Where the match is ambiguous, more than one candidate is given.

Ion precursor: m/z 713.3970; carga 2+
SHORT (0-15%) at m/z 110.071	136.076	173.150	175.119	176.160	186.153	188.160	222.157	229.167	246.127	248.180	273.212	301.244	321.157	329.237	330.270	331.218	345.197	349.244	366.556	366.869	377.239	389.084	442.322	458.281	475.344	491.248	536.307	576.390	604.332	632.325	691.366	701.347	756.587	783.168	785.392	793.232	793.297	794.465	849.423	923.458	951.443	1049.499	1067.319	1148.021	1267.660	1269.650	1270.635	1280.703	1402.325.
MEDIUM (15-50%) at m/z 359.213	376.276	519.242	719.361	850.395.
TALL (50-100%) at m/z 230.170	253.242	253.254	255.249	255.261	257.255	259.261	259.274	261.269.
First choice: (tmt)-EC(cam)ISMTVK(tmt), probability 99%
Mods: a TMT 6/10/11-plex tag on the N-terminus, carbamidomethylation on C2 and a TMT 6/10/11-plex tag on K8 | Calculated monoisotopic mass: 1424.7773 Da | Mass error: +1.5 ppm | Cleavages seen: 7 of 7 | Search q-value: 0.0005 | Precursor neutral mass: 1424.779 Da | Residues whose order the peaks leave open: none
Annotated peaks: 230.170 -> cleaved tag, 331.218 -> a1, 359.213 -> b1, 376.276 -> y1, 475.344 -> y2, 491.248 -> a2, 519.242 -> b2, 576.390 -> y3, 604.332 -> a3, 632.325 -> b3, 691.366 -> a4, 701.347 -> b4-H2O, 719.361 -> b4, 794.465 -> y5, 850.395 -> b5, 923.458 -> a6, 951.443 -> b6

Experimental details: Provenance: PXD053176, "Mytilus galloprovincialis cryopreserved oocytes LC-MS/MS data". The material is from Mytilus galloprovincialis. Conditions of this sample: material: oocytes; multiplexed conditions: seawater control, DMSO 1.5 M, ethylene glycol 1.5 M, each cryoprotectant with flash freezing or monitored slow freezing; fraction: 4. Digestion of the proteins employed trypsin. MS/MS acquired on LTQ Orbitrap Elite.